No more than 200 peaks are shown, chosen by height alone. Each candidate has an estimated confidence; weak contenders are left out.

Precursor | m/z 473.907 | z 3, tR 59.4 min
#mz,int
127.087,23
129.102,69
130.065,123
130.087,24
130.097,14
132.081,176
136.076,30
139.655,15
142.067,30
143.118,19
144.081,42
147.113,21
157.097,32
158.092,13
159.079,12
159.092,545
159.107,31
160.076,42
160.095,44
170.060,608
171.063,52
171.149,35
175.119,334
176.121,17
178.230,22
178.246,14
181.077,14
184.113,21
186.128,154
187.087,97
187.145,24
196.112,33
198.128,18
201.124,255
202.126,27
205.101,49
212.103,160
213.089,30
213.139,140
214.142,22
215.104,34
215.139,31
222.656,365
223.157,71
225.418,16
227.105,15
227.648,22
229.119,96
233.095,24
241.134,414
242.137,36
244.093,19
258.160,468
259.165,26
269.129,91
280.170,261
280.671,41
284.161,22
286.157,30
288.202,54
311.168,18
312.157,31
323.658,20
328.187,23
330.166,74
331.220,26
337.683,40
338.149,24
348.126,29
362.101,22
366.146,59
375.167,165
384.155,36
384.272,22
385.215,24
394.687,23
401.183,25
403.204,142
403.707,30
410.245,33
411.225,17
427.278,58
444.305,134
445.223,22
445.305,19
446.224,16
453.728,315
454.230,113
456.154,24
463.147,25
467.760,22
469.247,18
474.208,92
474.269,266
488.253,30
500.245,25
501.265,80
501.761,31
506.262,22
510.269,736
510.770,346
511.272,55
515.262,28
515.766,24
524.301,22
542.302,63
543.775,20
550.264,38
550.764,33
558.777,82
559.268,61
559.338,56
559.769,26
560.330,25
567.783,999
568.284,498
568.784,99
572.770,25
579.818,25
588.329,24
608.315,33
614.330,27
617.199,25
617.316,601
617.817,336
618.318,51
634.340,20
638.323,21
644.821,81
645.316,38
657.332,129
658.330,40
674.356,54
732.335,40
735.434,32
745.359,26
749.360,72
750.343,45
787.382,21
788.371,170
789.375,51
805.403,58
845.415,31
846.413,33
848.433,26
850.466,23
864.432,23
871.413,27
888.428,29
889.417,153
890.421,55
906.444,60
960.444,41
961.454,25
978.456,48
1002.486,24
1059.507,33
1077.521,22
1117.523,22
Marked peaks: 175.119 [y1], 331.220 [y2], 444.305 [y3], 222.656 [y3++], 559.338 [y4], 280.170 [y4++], 674.356 [y5], 337.683 [y5++], 805.403 [y6], 403.204 [y6++], 906.444 [y7], 453.728 [y7++], 510.269 [y8++], 567.783 [y9++], 617.316 [y10++], 286.157 [b2], 401.183 [b3], 158.092 [y1-NH3], 427.278 [y3-NH3], 542.302 [y4-NH3], 657.332 [y5-NH3], 787.382 [y6-H2O], 788.371 [y6-NH3], 394.687 [y6-NH3++], 888.428 [y7-H2O], 889.417 [y7-NH3], 501.265 [y8-H2O++], 1117.523 [y9-NH3], 558.777 [y9-H2O++], 559.268 [y9-NH3++], 608.315 [y10-H2O++], 258.160 [a2], 187.145 [internal LT-CO], 201.124 [internal DL-CO], 205.101 [internal TM-CO], 215.104 [internal VD], 215.139 [internal LT], 229.119 [internal DL], 233.095 [internal TM], 312.157 [internal DLT-H2O], 328.187 [internal VDL], 330.166 [internal DLT], 362.101 [internal MDD], 463.147 [internal TMDD], 500.245 [internal DDIR], 159.092 [immonium W], 160.095 [immonium W iso1], 176.121 [y1 iso1], 202.126 [internal DL-CO iso1], 223.157 [y3++ iso1], 259.165 [a2 iso1], 280.671 [y4++ iso1], 403.707 [y6++ iso1], 445.305 [y3 iso1], 454.230 [y7++ iso1], 510.770 [y8++ iso1], 511.272 [y8++ iso2], 559.769 [y9-NH3++ iso1], 568.284 [y9++ iso1], 568.784 [y9++ iso2], 617.817 [y10++ iso1], 618.318 [y10++ iso2], 658.330 [y5-NH3 iso1], 789.375 [y6-NH3 iso1], 890.421 [y7-NH3 iso1]
Assignment: WVDLTMDDIRR
Chance of being right: 0.99
Modified residues: none; Share of listed intensity explained: 65%; Bonds covered: 10 of 10; Protein's organism: Mus musculus; Precursor neutral mass: 1418.699 Da

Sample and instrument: The sample derives from Mus musculus. Sample details: strain: C57; material: sensorimotor cortex homogenate; treatment: alpha-synuclein preformed fibrils; time: 3 months post-injection; extract: phosphopeptide enrichment (PolyMAC). Digest: trypsin. Instrument: Orbitrap Fusion Lumos (fragmentation by HCD).